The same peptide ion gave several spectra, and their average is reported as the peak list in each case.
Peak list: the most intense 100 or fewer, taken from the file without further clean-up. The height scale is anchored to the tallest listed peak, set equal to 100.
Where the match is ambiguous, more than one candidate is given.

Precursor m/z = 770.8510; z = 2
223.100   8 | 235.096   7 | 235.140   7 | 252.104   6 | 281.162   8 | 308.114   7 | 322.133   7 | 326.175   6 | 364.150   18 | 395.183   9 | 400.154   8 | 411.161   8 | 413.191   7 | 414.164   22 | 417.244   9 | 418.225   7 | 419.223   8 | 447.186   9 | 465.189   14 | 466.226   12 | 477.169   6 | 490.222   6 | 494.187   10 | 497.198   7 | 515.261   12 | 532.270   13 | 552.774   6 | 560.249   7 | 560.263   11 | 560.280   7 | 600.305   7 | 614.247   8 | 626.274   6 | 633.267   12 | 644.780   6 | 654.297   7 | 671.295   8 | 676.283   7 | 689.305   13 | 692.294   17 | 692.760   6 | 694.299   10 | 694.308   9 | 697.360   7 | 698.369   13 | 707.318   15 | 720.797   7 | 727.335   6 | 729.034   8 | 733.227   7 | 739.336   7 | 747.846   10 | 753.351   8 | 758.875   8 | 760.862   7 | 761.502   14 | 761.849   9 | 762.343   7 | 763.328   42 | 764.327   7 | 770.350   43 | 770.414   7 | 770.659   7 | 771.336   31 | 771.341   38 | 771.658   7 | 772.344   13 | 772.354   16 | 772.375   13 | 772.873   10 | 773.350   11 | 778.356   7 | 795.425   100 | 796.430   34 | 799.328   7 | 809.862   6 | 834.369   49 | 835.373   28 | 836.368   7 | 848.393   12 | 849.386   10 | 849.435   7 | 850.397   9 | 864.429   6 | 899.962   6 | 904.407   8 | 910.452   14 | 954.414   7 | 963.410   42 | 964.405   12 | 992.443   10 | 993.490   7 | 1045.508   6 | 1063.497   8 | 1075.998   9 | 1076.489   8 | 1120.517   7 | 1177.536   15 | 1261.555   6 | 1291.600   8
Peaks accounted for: 417.244 y3 +ELR, 532.270 y4 +D, 692.294 y5 +C[Carbamidomethyl], 763.328 y6 +A, 834.369 y7 +A, 963.410 y8 +E, 1177.536 y10 +TL, 727.335 y12^2 +FE, 364.150 b3 +SFE, 465.189 b4 +T, 707.318 b6 +LE, 778.356 b7 +A, 849.386 b8 +A, 644.780 y11-H2O^2, 447.186 b4-H2O, 560.280 b5-H2O, 689.305 b6-H2O, 761.849 precursor-H2O^2, 762.343 precursor-H2O^2 iso1, 764.327 y6 iso1, 835.373 y7 iso1, 836.368 y7 iso2, 850.397 b8 iso1, 964.405 y8 iso1
Best candidate: SFETLEAAC[Carbamidomethyl]DELR [99%]
Mods: carbamidomethylation on C9
Explained intensity: 30%
Bond coverage: 9 of 12
Order not shown by the fragments: F2-E3, E11-R13

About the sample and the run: Derived from Zea mays. Fragmentation mode: CID.